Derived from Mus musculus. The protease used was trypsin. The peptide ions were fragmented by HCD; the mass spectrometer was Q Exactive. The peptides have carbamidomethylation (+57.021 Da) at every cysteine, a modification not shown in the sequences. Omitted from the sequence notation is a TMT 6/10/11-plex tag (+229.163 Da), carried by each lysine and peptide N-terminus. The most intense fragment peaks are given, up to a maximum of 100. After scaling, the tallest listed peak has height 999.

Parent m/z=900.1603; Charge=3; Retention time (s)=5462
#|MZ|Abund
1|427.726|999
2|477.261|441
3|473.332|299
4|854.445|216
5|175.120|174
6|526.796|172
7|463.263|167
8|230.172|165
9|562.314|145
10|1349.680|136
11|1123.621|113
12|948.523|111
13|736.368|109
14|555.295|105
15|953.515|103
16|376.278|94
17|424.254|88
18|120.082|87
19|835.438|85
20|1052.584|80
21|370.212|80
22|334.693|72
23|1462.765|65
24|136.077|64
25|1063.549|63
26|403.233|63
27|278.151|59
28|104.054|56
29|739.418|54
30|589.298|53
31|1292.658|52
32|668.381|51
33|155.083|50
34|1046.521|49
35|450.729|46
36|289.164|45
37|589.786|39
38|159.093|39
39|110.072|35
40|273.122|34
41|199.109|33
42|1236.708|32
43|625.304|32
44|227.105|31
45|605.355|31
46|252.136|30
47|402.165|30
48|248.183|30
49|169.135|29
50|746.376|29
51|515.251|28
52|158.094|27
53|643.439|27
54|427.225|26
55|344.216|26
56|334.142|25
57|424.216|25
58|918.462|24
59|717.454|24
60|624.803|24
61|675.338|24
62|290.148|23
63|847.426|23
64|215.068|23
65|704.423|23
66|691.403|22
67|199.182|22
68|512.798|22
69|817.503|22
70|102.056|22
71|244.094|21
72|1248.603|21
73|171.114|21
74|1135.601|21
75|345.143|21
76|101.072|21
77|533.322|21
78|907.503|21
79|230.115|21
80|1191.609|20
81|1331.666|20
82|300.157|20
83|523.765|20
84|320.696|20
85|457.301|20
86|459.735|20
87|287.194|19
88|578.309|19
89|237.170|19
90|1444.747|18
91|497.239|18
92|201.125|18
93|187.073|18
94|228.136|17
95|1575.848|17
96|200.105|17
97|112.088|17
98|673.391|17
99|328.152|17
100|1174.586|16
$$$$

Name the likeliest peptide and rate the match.
GHMLADVVAIIGTQDIVFGEIDR
Confidence: 0.90

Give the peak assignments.
b6++ = 427.726, b7++ = 477.261, b6 = 854.445, y1 = 175.120, b8++ = 526.796, whole tag = 230.172, b9++ = 562.314, y12 = 1349.680, b9 = 1123.621, y8 = 948.523, y6 = 736.368, b3 = 555.295, b7 = 953.515, b2 = 424.254, F immonium = 120.082, y7 = 835.438, b8 = 1052.584, b5++ = 370.212, b4++ = 334.693, y13 = 1462.765, y9 = 1063.549, y3 = 403.233, b3++ = 278.151, M immonium = 104.054, b5 = 739.418, y5 = 589.298, y11 = 1292.658, b4 = 668.381, y9-NH3 = 1046.521, H immonium = 110.072, y2-NH3 = 273.122, b10 = 1236.708, GTQD internal = 402.165, y4-NH3 = 515.251, y1-NH3 = 158.094, FGE internal = 334.142, y12++ = 675.338, y2 = 290.148, E immonium = 102.056, QD internal = 244.094, VA internal = 171.114, TQD internal = 345.143, Q immonium = 101.072, TQ internal = 230.115, y10 = 1191.609, y12-H2O = 1331.666, LAD internal = 300.157, y9-NH3++ = 523.765, b1 = 287.194, y13-H2O = 1444.747, AD internal = 187.073, y14 = 1575.848, R-NH3 immonium = 112.088, y10-NH3 = 1174.586

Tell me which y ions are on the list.
y1, y2, y3, y5, y6, y7, y8, y9, y10, y11, y12, y13 and y14.

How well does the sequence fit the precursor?
Referenced to the computed m/z of 900.1527, the error is +8.4 ppm.

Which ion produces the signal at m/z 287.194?
It is b1 at m/z 287.194: the first residue (G), charge 1+.

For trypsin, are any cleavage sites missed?
No site was missed.